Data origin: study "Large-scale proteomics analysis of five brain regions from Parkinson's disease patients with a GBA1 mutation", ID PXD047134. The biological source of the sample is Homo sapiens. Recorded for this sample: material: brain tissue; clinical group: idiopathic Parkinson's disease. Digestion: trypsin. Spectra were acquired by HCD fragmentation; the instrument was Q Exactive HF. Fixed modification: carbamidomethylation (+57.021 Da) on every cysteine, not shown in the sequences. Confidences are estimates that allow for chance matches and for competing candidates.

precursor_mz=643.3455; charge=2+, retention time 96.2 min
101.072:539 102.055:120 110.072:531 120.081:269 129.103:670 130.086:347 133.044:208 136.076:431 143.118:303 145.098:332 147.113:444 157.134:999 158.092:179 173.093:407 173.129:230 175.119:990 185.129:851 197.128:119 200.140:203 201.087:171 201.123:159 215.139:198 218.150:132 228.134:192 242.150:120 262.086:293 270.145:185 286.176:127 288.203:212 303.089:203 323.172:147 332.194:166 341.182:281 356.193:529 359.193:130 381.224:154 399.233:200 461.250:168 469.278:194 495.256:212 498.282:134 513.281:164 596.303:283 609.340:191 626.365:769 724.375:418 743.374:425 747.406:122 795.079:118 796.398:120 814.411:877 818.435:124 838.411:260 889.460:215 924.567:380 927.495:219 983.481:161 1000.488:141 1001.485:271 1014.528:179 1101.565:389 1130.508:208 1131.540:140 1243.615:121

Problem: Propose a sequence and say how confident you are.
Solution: LASSIAFTYNAK - secure

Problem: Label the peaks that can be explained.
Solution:
| m/z | ion |
|---|---|
| 120.081 | imm. F |
| 129.103 | y1-H2O |
| 130.086 | y1-NH3 |
| 136.076 | imm. Y |
| 147.113 | y1 |
| 157.134 | a2 |
| 185.129 | b2 |
| 200.140 | y2-H2O |
| 201.123 | y2-NH3 |
| 218.150 | y2 |
| 332.194 | y3 |
| 341.182 | b4-H2O |
| 359.193 | b4 |
| 495.256 | y4 |
| 596.303 | y5 |
| 743.374 | y6 |
| 796.398 | y7-H2O |
| 814.411 | y7 |
| 927.495 | y8 |
| 1014.528 | y9 |
| 1101.565 | y10 |

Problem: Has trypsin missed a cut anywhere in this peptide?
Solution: Count: 0.

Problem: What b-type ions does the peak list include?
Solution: b2 and b4.

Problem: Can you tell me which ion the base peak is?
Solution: That's a2 at m/z 157.134, in other words the first 2 residues (LA), charge 1+, minus CO.

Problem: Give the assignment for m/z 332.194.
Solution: The peak at m/z 332.194 is the ion y3, which here means the last 3 residues (NAK), charge 1+.